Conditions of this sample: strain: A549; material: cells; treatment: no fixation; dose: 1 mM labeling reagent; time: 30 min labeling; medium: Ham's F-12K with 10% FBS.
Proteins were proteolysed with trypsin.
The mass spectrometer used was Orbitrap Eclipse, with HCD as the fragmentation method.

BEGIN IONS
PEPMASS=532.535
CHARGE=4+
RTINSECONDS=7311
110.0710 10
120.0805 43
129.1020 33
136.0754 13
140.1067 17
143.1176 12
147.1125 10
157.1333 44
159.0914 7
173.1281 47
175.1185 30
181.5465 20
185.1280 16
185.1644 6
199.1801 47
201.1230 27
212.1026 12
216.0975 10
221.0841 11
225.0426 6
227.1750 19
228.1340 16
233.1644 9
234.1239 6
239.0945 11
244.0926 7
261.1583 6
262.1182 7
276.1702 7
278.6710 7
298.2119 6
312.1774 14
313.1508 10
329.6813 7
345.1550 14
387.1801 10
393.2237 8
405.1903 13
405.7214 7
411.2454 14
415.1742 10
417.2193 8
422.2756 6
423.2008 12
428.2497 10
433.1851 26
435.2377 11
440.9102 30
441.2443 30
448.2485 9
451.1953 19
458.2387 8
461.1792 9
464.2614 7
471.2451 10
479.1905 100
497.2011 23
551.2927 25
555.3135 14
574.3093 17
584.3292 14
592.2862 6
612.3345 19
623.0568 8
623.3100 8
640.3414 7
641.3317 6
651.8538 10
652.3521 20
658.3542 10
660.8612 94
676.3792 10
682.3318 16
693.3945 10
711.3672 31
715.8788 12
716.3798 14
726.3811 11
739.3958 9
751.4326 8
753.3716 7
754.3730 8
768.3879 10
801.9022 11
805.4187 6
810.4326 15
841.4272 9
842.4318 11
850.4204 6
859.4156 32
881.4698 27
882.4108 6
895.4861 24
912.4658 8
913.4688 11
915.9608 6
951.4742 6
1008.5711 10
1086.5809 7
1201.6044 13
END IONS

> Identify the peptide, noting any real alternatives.
TVINFTMPNTIK[+56.0262]HYVHR (0.90)

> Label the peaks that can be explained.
{"660.8612": "y10++", "173.1281": "a2", "120.0805": "Imm-F", "711.3672": "y5", "441.2443": "y10+++ 13C", "440.9102": "y10+++", "175.1185": "y1", "201.1230": "b2", "895.4861": "y6", "652.3521": "y10-NH3++", "612.3345": "y9++", "574.3093": "y4", "555.3135": "y8++", "411.2454": "y3", "312.1774": "y2", "136.0754": "Imm-Y", "726.3811": "y11++", "428.2497": "b4", "658.3542": "b6-H2O", "1008.5711": "y7", "768.3879": "y12-NH3++", "110.0710": "Imm-H", "651.8538": "y10-H2O++", "313.1508": "int. PNT", "448.2485": "y6++", "841.4272": "y13-H2O++", "850.4204": "b14-NH3++"}